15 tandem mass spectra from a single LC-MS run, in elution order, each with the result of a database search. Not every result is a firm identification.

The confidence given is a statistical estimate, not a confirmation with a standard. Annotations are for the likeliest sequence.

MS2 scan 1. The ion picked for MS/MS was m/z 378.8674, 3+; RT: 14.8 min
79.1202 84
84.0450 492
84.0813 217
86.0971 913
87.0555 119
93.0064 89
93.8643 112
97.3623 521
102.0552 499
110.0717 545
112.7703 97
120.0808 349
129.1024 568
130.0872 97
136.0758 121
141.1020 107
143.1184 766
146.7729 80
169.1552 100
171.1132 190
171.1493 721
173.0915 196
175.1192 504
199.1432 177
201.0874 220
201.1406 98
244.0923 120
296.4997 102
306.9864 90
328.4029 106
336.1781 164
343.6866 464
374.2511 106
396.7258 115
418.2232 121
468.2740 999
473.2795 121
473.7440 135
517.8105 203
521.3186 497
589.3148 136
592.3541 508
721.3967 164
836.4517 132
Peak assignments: none made
Ranking: no confident match
Precursor neutral mass: 1133.580 Da

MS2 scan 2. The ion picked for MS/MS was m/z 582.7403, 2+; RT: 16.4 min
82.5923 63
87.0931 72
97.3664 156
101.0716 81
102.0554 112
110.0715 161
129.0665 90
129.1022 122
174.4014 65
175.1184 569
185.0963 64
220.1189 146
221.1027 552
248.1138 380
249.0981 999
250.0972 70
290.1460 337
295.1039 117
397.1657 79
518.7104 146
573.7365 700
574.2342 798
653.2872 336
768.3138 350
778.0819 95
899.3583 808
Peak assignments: none made
Ranking: unassigned
Precursor neutral mass: 1163.466 Da

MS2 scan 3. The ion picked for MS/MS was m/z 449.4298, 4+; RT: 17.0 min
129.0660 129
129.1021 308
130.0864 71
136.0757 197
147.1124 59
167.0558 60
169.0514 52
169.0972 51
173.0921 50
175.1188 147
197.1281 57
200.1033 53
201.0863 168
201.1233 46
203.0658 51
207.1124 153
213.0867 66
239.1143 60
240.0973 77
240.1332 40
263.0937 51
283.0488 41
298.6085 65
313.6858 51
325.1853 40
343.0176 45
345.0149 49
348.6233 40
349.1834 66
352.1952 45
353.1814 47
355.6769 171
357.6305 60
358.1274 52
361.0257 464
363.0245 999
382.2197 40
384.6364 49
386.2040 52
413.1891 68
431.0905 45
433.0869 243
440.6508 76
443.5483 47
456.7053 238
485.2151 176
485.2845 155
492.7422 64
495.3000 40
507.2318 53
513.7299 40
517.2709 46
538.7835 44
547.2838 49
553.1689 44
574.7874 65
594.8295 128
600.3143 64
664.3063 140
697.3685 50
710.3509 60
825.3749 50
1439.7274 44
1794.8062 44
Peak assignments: none made
Ranking: no confident match
Precursor neutral mass: 1793.690 Da

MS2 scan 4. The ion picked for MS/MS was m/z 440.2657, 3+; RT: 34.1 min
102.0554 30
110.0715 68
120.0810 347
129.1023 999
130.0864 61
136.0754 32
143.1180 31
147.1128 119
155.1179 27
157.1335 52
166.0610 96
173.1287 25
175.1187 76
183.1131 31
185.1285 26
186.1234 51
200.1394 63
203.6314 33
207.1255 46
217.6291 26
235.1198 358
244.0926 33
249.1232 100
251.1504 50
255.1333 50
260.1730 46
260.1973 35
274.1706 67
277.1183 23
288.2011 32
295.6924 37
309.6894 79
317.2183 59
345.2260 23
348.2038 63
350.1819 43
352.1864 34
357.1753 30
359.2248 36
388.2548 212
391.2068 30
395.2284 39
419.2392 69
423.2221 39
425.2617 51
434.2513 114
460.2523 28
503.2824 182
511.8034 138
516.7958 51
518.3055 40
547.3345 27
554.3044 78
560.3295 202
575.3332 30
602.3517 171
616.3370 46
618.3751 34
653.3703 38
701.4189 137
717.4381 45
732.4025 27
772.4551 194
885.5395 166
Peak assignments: none made
Ranking: unidentified
Precursor neutral mass: 1317.775 Da

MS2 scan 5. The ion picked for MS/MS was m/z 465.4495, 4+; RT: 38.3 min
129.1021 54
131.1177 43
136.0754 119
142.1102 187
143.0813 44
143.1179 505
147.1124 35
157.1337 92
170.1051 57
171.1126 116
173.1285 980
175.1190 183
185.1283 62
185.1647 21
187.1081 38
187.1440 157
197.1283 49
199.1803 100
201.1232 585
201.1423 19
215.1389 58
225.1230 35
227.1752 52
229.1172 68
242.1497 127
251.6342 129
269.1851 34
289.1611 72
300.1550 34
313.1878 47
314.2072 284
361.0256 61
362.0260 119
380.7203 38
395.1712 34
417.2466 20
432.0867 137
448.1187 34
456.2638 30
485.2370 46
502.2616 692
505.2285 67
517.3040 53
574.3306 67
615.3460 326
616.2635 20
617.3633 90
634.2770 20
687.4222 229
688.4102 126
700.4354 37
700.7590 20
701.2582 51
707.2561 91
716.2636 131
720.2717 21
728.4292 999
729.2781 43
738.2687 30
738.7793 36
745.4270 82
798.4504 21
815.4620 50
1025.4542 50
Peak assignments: none made
Ranking: no peptide assigned
Precursor neutral mass: 1857.769 Da

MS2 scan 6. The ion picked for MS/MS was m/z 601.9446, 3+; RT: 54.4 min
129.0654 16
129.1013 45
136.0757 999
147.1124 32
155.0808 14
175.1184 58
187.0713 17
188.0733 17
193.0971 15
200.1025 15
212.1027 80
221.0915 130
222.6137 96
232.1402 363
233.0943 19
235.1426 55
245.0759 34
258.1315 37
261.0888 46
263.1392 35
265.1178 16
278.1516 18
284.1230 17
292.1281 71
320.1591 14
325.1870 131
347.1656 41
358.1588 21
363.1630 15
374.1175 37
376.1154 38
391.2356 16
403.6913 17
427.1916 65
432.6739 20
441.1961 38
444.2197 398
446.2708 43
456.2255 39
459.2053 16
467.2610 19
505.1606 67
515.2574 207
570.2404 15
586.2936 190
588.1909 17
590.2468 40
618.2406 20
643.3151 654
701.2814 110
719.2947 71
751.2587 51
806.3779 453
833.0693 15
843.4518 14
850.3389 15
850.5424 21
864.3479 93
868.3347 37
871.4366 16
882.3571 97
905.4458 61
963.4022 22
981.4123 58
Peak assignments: none made
Ranking: unidentified
Precursor neutral mass: 1802.812 Da

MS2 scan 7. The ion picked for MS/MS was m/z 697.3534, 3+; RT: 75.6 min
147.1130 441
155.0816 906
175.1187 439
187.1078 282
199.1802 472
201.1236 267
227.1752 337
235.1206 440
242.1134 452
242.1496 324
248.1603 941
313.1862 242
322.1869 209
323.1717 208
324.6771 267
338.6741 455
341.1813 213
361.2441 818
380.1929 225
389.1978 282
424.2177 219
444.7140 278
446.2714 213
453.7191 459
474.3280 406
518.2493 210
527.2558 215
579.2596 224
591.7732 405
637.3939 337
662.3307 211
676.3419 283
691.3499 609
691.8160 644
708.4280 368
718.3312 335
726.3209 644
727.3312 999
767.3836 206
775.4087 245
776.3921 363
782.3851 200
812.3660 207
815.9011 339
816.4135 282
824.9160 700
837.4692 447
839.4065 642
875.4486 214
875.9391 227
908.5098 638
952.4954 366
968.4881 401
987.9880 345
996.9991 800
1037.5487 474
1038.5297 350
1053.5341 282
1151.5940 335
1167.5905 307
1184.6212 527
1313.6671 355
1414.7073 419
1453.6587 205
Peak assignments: none made
Ranking: none found
Precursor neutral mass: 2089.038 Da

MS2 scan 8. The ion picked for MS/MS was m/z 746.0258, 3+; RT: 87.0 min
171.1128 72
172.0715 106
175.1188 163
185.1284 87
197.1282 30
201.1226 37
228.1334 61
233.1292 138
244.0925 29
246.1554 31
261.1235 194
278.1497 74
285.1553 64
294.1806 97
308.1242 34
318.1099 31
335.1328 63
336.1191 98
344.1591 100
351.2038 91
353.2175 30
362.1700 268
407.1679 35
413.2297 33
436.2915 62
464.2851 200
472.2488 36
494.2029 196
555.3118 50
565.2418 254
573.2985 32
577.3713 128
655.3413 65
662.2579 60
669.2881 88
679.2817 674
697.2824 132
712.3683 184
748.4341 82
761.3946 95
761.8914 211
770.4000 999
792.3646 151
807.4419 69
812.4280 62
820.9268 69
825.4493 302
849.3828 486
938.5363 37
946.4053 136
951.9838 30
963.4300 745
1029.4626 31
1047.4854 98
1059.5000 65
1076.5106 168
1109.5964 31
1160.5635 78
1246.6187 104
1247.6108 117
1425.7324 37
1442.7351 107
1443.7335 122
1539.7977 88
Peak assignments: none made
Ranking: unknown
Precursor neutral mass: 2235.056 Da

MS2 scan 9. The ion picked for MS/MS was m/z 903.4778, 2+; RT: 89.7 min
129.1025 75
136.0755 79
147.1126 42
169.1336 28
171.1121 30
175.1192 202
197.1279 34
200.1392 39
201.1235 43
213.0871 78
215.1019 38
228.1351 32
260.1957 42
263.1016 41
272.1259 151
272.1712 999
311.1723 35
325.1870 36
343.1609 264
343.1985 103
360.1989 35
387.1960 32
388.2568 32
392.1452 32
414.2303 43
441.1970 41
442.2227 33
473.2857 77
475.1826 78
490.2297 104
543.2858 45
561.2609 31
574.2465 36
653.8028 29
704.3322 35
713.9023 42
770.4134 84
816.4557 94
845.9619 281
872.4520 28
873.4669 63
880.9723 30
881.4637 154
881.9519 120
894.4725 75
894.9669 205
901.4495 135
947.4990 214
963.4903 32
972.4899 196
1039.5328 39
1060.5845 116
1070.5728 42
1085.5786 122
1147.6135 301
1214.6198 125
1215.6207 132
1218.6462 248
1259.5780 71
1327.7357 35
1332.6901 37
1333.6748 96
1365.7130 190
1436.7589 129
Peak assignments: 129.1025 y1-18; 147.1126 y1; 228.1351 internal GVA; 260.1957 y2; 388.2568 y3; 816.4557 y7; 894.4725 precursor-18^2+; 894.9669 precursor-17^2+; 947.4990 y8; 972.4899 b10-18; 1060.5845 y9; 1147.6135 y10; 1218.6462 y11; 1365.7130 y12; 1436.7589 y13
Ranking:
  VNGVAFASIMSNNLQLK (confidence 99%)
Formula: C79H132N22O24S
Mass error: -5.3 ppm
Protein: Short-chain dehydrogenase/reductase SDR (Pden_1754, A1B2V7)
Precursor neutral mass: 1804.941 Da

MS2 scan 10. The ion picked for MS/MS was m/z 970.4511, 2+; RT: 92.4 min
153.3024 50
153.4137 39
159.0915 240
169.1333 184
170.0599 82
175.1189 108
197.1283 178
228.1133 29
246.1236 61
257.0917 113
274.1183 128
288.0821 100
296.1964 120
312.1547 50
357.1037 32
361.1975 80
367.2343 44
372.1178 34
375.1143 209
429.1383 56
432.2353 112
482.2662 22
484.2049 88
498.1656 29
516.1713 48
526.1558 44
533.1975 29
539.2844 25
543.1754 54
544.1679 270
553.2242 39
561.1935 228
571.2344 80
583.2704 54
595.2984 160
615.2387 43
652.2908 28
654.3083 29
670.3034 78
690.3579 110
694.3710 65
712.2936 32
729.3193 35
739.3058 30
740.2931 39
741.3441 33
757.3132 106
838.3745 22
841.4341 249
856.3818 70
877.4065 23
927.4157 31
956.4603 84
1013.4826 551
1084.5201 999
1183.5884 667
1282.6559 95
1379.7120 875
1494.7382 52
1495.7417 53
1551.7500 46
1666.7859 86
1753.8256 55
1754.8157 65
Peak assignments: none made
Ranking: no reliable match
Precursor neutral mass: 1938.888 Da

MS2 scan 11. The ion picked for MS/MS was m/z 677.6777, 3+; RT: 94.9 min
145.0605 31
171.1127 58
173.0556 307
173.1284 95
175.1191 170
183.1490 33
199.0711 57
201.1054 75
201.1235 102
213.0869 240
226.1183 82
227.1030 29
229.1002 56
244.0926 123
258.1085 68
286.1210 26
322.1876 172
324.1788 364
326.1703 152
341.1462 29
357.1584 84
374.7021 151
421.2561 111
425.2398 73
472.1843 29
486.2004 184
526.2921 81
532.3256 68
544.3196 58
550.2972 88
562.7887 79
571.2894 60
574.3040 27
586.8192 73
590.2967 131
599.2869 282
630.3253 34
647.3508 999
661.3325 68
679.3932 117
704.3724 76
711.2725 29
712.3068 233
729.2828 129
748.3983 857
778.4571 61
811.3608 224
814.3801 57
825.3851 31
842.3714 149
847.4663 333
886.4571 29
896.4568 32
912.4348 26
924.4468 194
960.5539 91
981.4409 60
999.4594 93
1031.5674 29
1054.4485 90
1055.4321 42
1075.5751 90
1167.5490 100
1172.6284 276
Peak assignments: none made
Ranking: not identified
Precursor neutral mass: 2030.011 Da

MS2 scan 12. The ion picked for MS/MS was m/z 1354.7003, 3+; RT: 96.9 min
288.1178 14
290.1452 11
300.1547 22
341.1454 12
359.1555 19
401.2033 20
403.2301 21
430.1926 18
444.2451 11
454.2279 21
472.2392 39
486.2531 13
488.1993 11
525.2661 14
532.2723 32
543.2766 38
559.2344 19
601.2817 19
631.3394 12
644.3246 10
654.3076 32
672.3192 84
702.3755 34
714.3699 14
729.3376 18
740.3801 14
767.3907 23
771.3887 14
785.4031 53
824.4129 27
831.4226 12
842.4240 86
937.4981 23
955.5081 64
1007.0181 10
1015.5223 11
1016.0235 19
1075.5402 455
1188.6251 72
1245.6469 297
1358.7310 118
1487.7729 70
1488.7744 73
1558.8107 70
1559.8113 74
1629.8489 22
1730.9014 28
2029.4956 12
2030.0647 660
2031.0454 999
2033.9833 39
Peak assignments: none made
Ranking: no reliable match
Precursor neutral mass: 4061.079 Da

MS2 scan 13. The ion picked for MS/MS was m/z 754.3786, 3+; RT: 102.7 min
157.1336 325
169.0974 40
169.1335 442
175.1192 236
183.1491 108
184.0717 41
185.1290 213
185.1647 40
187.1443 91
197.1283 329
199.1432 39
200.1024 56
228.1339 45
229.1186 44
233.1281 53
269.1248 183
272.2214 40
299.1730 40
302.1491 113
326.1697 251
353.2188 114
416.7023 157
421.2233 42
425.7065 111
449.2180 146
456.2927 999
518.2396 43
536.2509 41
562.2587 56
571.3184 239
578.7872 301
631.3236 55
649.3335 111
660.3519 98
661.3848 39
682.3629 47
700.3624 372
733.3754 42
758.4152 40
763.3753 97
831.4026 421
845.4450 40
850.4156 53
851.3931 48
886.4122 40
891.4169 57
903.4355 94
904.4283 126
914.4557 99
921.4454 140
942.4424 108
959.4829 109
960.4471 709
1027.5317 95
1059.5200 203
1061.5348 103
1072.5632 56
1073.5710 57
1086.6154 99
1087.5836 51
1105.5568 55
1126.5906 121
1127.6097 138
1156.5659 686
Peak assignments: none made
Ranking: no reliable match
Precursor neutral mass: 2260.114 Da

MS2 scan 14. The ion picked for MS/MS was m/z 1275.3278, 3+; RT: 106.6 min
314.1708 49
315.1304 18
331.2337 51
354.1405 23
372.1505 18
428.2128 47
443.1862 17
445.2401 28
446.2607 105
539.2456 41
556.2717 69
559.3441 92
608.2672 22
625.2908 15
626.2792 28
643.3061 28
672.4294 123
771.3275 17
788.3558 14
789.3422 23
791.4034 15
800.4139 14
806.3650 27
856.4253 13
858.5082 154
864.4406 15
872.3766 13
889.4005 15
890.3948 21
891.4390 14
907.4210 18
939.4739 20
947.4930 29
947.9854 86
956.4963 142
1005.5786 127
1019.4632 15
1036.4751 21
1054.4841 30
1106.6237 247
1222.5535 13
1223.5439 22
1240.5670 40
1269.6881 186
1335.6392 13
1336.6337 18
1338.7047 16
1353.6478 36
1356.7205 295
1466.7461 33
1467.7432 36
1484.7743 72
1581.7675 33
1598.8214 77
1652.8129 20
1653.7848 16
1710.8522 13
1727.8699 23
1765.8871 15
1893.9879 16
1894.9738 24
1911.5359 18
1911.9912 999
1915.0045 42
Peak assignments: none made
Ranking: none found
Precursor neutral mass: 3822.962 Da

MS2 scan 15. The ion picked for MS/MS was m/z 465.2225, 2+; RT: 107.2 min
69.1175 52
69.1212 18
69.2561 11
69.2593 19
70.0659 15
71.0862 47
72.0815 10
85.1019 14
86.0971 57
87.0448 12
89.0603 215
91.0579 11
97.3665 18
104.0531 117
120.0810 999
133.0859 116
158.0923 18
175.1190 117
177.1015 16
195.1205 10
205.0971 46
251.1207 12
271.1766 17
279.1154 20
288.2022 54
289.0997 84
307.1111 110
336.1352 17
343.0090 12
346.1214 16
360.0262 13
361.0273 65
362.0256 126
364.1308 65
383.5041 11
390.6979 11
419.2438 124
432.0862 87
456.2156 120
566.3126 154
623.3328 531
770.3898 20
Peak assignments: none made
Ranking: no peptide assigned
Precursor neutral mass: 928.430 Da

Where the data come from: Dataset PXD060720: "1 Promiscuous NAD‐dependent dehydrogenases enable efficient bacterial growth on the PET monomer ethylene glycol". The material is from Paracoccus denitrificans SD1. Sample details: material: cells. Protein digestion was performed with trypsin. Spectra from Orbitrap Exploris 480, fragmentation method HCD.